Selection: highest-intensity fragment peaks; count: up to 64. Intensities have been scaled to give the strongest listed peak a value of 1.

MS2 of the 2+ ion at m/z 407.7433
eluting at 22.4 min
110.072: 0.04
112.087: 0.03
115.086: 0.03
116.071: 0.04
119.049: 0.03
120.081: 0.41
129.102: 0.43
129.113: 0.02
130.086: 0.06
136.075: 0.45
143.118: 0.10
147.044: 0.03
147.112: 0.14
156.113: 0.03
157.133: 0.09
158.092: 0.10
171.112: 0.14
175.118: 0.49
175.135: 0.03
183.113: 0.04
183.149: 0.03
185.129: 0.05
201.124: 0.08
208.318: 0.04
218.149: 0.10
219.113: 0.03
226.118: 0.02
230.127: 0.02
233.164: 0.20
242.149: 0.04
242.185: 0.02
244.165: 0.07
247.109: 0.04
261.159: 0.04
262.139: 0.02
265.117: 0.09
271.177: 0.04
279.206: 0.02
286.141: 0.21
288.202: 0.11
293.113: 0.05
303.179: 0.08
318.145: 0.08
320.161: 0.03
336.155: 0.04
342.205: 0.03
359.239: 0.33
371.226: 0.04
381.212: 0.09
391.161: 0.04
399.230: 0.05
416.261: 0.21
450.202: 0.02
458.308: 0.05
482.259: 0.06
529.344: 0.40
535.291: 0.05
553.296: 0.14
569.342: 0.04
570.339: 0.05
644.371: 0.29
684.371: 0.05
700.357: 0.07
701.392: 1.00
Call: IGDIIQR - 99%
Mods: none | Precursor error: +1.5 ppm | Share of listed intensity explained: 44% | Backbone bonds with an ion: 6 of 6 | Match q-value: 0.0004 | Observed mass: 813.472 Da | Residues whose order the peaks leave open: none
Ion assignments:
110.072: 0.04 "?"
112.087: 0.03 "imm. R-NH3"
115.086: 0.03 "?"
116.071: 0.04 "?"
119.049: 0.03 "?"
120.081: 0.41 "?"
129.102: 0.43 "?"
129.113: 0.02 "imm. R"
130.086: 0.06 "?"
136.075: 0.45 "?"
143.118: 0.10 "a2"
147.044: 0.03 "?"
147.112: 0.14 "?"
156.113: 0.03 "?"
157.133: 0.09 "?"
158.092: 0.10 "y1-NH3"
171.112: 0.14 "b2"
175.118: 0.49 "y1"
175.135: 0.03 "?"
183.113: 0.04 "?"
183.149: 0.03 "?"
185.129: 0.05 "?"
201.124: 0.08 "?"
208.318: 0.04 "?"
218.149: 0.10 "?"
219.113: 0.03 "?"
226.118: 0.02 "?"
230.127: 0.02 "?"
233.164: 0.20 "?"
242.149: 0.04 "int(IQ)"
242.185: 0.02 "?"
244.165: 0.07 "?"
247.109: 0.04 "?"
261.159: 0.04 "?"
262.139: 0.02 "?"
265.117: 0.09 "?"
271.177: 0.04 "?"
279.206: 0.02 "?"
286.141: 0.21 "b3"
288.202: 0.11 "?"
293.113: 0.05 "?"
303.179: 0.08 "y2"
318.145: 0.08 "?"
320.161: 0.03 "?"
336.155: 0.04 "?"
342.205: 0.03 "?"
359.239: 0.33 "?"
371.226: 0.04 "?"
381.212: 0.09 "b4-H2O"
391.161: 0.04 "?"
399.230: 0.05 "?"
416.261: 0.21 "y3"
450.202: 0.02 "?"
458.308: 0.05 "?"
482.259: 0.06 "?"
529.344: 0.40 "y4"
535.291: 0.05 "?"
553.296: 0.14 "?"
569.342: 0.04 "?"
570.339: 0.05 "?"
644.371: 0.29 "y5"
684.371: 0.05 "y6-NH3"
700.357: 0.07 "?"
701.392: 1.00 "y6"

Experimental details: Protease used: trypsin. Acquisition: HCD on Q Exactive.